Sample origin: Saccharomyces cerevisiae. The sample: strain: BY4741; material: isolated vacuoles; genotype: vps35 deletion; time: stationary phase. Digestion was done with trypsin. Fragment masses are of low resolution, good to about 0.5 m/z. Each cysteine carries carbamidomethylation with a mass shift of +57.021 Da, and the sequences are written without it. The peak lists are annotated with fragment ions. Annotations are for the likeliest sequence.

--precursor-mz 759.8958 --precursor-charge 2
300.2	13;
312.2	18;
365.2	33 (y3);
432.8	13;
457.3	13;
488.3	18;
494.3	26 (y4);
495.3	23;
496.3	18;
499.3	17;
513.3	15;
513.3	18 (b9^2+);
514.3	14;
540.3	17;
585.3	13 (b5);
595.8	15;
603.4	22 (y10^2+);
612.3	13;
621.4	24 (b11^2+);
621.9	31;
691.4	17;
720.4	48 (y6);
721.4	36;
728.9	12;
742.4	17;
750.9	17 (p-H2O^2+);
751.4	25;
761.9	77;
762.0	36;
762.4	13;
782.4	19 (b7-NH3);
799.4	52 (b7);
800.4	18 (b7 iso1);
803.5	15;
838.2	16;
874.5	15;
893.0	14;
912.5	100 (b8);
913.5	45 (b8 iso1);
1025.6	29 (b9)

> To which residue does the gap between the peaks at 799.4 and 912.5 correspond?
Here the gap is 113.1, a match for leucine or isoleucine (L/I) with its residue mass of 113.1.

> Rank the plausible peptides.
  ALERDVDLIESMK (prob. 99%)

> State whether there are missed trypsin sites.
Cleavage was missed after R4, for a total of 1.

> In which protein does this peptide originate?
V-type proton ATPase subunit E (VMA4, P22203), residues 141 to 153.

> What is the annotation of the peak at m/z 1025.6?
Peak at m/z 1025.6, assigned b9: the first 9 residues (ALERDVDLI), charge 1+.